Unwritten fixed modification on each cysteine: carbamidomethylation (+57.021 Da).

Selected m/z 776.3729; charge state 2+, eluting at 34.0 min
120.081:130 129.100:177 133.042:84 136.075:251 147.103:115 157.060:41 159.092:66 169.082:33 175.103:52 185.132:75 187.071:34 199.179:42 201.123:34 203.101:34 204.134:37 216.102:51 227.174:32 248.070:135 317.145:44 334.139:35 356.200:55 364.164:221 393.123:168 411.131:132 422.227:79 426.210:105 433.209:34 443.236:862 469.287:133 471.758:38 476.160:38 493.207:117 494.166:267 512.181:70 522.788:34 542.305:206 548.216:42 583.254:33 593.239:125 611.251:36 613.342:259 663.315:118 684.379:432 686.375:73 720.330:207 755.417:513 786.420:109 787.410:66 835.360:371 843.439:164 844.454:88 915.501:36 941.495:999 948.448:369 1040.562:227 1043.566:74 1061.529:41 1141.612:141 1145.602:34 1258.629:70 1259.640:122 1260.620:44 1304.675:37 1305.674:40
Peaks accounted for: 443.236 = y5, 542.305 = y6 +V, 613.342 = y7 +A, 684.379 = y8 +A, 755.417 = y9 +A, 941.495 = y10 +W, 1040.562 = y11 +V, 1141.612 = y12 +T, 1304.675 = y13 +Y, 248.070 = b2 +CS, 411.131 = b3 +Y, 512.181 = b4 +T, 611.251 = b5 +V, 426.210 = y5-NH3, 393.123 = b3-H2O, 494.166 = b4-H2O, 593.239 = b5-H2O, 133.042 = a1, 583.254 = a5, 201.123 = internal TV, 136.075 = Imm-Y, 159.092 = Imm-W, 1305.674 = y13 13C
Rank 1: CSYTVWAAAVPGGGR (99%)
Formula: C68H102N20O20S; Theoretical neutral mass: 1550.7300 Da; Matched intensity: 58%; Backbone bonds with an ion: 9 of 14; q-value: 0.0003; Order taken from the database: C1-S2, P11-R15

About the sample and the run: The sample material stems from Musa AAB Group. Sample conditions: material: fruit pulp; extract: phenol extraction, ammonium acetate precipitation, tryptic digest. The protease used was trypsin. Instrument = Q Exactive.